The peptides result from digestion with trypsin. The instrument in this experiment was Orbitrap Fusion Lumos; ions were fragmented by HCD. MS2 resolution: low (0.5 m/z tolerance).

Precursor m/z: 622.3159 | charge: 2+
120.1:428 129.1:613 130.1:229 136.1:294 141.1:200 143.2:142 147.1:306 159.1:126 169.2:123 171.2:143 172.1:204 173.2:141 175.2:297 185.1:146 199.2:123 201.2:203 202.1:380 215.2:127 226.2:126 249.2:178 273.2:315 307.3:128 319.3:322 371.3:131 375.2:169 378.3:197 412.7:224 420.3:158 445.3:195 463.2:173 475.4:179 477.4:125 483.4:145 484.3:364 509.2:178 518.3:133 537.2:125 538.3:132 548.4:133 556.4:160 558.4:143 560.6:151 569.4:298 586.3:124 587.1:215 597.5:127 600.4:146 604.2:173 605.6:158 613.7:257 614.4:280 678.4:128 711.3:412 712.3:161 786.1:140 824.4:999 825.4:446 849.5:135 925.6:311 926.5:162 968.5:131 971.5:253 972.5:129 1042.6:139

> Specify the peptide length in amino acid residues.
A total of 11 residues.

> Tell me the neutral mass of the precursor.
Result 1242.617 Da; calc: (m/z − 1.00728) × 2.

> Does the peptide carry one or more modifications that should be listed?
Yes, the peptide bears carbamidomethylation on C10.

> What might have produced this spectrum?
NGFTPLHVAC(cam)K
Confidence: 99%

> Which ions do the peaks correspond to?
Imm-F at 120.1, y1-H2O at 129.1, y1 at 147.1, b2 at 172.1, y2 at 307.3, b3 at 319.3, y3 at 378.3, b4 at 420.3, y4 at 477.4, parent-H2O++ at 613.7, y5 at 614.4, y7 at 824.4, y7 isotope at 825.4, b8-NH3 at 849.5, y8 at 925.6, y8 isotope at 926.5

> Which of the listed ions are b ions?
b2, b3 and b4.